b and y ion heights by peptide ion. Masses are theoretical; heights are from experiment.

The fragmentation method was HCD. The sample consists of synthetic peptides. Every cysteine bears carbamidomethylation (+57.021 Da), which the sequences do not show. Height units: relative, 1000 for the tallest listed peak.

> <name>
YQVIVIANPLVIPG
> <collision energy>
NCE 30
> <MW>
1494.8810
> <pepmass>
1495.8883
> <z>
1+
M/Z|Abund|annotation
173.09|40|y2
286.18|40|y3
292.13|700|b2
391.20|1000|b3
504.28|780|b4
603.35|860|b5
716.43|430|b6
787.47|390|b7
901.51|270|b8
998.57|220|b9
1111.65|120|b10
1210.72|80|b11
END

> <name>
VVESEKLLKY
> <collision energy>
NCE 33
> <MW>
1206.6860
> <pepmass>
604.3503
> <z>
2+
M/Z|Abund|annotation
182.08|320|y1
199.14|1000|b2
310.18|450|y2
328.19|130|b3
415.22|40|b4
423.26|110|y3
440.76|60|y7²⁺
505.28|230|y8²⁺
513.81|20|b9²⁺
536.34|100|y4
544.26|60|b5
554.82|410|y9²⁺
664.44|150|y5
785.44|250|b7
793.48|80|y6
880.51|430|y7
898.52|190|b8
1009.56|930|y8
1026.62|10|b9
1108.62|140|y9
END

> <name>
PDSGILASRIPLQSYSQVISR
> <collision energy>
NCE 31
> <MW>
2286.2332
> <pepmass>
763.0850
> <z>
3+
M/Z|Abund|annotation
175.12|50|y1
213.09|290|b2
262.15|20|y2
300.12|140|b3
357.14|200|b4
375.24|30|y3
449.24|50|b9²⁺
470.22|170|b5
474.30|40|y4
505.79|30|b10²⁺
554.31|20|b11²⁺
583.31|50|b6
602.36|30|y5
639.35|30|y11²⁺
654.35|20|b7
674.88|20|b13²⁺
689.39|110|y6
718.40|20|b14²⁺
773.94|40|y13²⁺
817.45|230|y14²⁺
852.46|70|y7
852.97|540|y15²⁺
897.48|30|b9
907.48|20|b17²⁺
909.52|1000|y16²⁺
939.49|150|y8
966.06|130|y17²⁺
994.57|200|y18²⁺
1010.56|50|b10
1038.08|540|y19²⁺
1067.55|70|y9
1095.60|370|y20²⁺
1180.63|20|y10
1220.70|20|b12
1277.68|80|y11
END

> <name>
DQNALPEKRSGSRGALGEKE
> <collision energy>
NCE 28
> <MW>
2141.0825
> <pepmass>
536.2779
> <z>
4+
M/Z|Abund|annotation
148.06|85|y1
244.09|324|b2
276.16|28|y2
358.14|70|b3
429.17|99|b4
458.92|99|y13³⁺
523.27|56|b15³⁺
534.28|521|y15³⁺
542.26|28|b5
571.98|366|y16³⁺
575.30|14|y5
595.66|380|y17³⁺
622.99|28|b18³⁺
633.67|1000|y18³⁺
665.68|56|b19³⁺
800.92|99|y15²⁺
857.47|14|y16²⁺
END

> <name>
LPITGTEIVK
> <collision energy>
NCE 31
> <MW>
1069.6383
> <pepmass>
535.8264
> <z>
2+
M/Z|Abund|annotation
147.11|140|y1
211.14|560|b2
246.18|70|y2
324.23|110|b3
359.27|40|y3
425.28|10|b4
712.39|40|b7
747.42|300|y7
860.51|1000|y8
END

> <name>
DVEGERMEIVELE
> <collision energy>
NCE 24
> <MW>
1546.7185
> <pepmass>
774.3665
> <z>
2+
M/Z|Abund|annotation
148.06|460|y1
215.10|100|b2
261.14|1000|y2
344.15|50|b3
390.19|270|y3
473.70|50|b8²⁺
489.26|160|y4
530.24|300|b9²⁺
579.78|470|b10²⁺
602.34|30|y5
644.30|760|b11²⁺
700.84|220|b12²⁺
817.35|30|b7
946.39|270|b8
1059.48|620|b9
1158.55|690|b10
1204.59|70|y10
1287.59|760|b11
1400.67|60|b12
END

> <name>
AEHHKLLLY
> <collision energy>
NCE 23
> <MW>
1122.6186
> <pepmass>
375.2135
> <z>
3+
M/Z|Abund|annotation
182.08|590|y1
201.09|30|b2
295.17|30|y2
338.15|30|b3
358.70|60|b6²⁺
415.24|360|b7²⁺
462.28|90|y7²⁺
471.78|1000|b8²⁺
475.20|20|b4
526.80|50|y8²⁺
603.30|20|b5
716.38|40|b6
829.47|50|b7
END

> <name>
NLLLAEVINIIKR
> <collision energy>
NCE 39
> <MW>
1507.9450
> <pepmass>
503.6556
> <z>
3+
M/Z|Abund|annotation
175.12|500|y1
228.13|567|b2
303.21|117|y2
322.22|67|y5²⁺
341.22|350|b3
378.76|83|y6²⁺
416.30|267|y3
428.29|133|y7²⁺
454.30|33|b4
492.81|100|y8²⁺
528.33|200|y9²⁺
529.38|233|y4
584.87|50|y10²⁺
641.42|17|y11²⁺
643.42|900|y5
654.38|33|b6
756.51|1000|y6
855.58|550|y7
984.62|533|y8
1055.66|767|y9
1168.74|67|y10
END

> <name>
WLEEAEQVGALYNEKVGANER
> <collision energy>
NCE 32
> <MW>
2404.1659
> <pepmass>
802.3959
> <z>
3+
M/Z|Abund|annotation
175.12|320|y1
300.17|590|b2
304.16|80|y2
418.20|110|y3
429.21|240|b3
489.24|160|y4
508.76|110|y9²⁺
546.26|1000|y5
558.26|150|b4
590.29|160|y10²⁺
629.29|130|b5
645.33|680|y6
646.83|140|y11²⁺
682.35|140|y12²⁺
710.86|730|y13²⁺
760.40|400|y14²⁺
773.43|400|y7
824.43|110|y15²⁺
888.95|220|y16²⁺
902.47|300|y8
924.47|320|y17²⁺
930.46|80|b16²⁺
988.99|240|y18²⁺
1016.51|740|y9
1053.51|450|y19²⁺
1110.05|190|y20²⁺
1179.58|840|y10
1292.66|400|y11
1363.70|200|y12
1420.72|970|y13
1519.79|220|y14
END

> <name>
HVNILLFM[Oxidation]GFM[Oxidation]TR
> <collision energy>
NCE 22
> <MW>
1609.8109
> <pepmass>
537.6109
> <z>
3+
M/Z|Abund|annotation
175.12|40|y1
237.13|30|b2
276.17|60|y2
285.64|10|y4²⁺
289.18|160|b5²⁺
314.15|40|y5²⁺
345.72|200|b6²⁺
351.18|20|b3
387.67|300|y6²⁺
419.25|360|b7²⁺
423.20|100|y3
461.20|700|y7²⁺
464.26|320|b4
492.77|210|b8²⁺
517.74|190|y8²⁺
521.28|50|b9²⁺
570.27|120|y4
577.35|680|b5
627.29|970|y5
690.43|1000|b6
774.33|570|y6
837.50|350|b7
921.40|350|y7
984.53|20|b8
1034.48|100|y8
1041.56|30|b9
END

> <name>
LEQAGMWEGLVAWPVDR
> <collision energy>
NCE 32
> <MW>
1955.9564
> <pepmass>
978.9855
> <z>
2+
M/Z|Abund|annotation
175.12|280|y1
243.13|120|b2
290.15|50|y2
371.19|200|b3
389.21|20|y3
442.23|40|b4
486.27|1000|y4
630.29|40|b6
672.35|290|y5
743.38|320|y6
816.37|40|b7
842.45|210|y7
945.41|30|b8
955.54|60|y8
1002.43|20|b9
1012.56|360|y9
1115.52|10|b10
1141.60|260|y10
1327.68|300|y11
1458.72|80|y12
1515.74|190|y13
1586.78|90|y14
1714.84|30|y15
END

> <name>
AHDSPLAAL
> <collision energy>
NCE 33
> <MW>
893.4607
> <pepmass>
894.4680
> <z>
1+
M/Z|Abund|annotation
209.10|980|b2
324.13|1000|b3
411.16|1000|b4
484.31|330|y5
508.22|170|b5
621.30|480|b6
692.34|560|b7
763.37|420|b8
823.43|90|y8
END

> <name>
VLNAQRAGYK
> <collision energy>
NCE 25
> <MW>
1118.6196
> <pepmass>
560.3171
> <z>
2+
M/Z|Abund|annotation
147.11|240|y1
213.16|410|b2
310.18|90|y2
327.20|160|b3
367.20|60|y3
397.22|20|y7²⁺
398.24|70|b4
438.23|70|y4
454.24|830|y8²⁺
487.26|50|b9²⁺
510.78|660|y9²⁺
594.34|100|y5
682.40|90|b6
722.39|170|y6
753.44|60|b7
793.43|290|y7
810.46|140|b8
907.47|1000|y8
973.52|360|b9
1020.56|50|y9
END